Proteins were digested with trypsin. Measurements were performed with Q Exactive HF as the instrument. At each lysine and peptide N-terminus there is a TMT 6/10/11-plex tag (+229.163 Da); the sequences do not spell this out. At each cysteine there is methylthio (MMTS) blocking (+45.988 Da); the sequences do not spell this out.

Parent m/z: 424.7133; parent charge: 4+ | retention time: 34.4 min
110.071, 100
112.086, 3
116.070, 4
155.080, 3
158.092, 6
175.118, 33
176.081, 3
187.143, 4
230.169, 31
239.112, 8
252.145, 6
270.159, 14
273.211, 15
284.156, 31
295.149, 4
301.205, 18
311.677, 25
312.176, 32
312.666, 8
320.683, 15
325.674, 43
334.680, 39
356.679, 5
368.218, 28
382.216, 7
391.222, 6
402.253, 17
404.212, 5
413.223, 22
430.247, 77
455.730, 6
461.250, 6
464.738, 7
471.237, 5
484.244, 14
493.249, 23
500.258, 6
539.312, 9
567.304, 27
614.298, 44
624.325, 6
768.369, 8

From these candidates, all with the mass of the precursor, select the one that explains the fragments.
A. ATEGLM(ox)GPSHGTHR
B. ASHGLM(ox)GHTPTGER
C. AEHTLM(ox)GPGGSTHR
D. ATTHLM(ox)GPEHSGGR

C fits best.

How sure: 0.99
Fragment assignments: 175.118: y_1, 312.176: y_2, 413.223: y_3, 500.258: y_4, 614.298: y_6, 768.369: y_8, 301.205: b_1, 430.247: b_2, 567.304: b_3, 284.156: b_3++, 334.680: b_4++, 391.222: b_5++, 464.738: b_6++, 493.249: b_7++, 158.092: y_1-NH3, 295.149: y_2-NH3, 325.674: b_4-H2O++, 382.216: b_5-H2O++, 455.730: b_6-H2O++, 484.244: b_7-H2O++, 273.211: a_1, 402.253: a_2, 539.312: a_3, 155.080: internal-GP, 239.112: internal-HT, 110.071: imm H, 112.086: imm R-NH3, 230.169: cleaved tag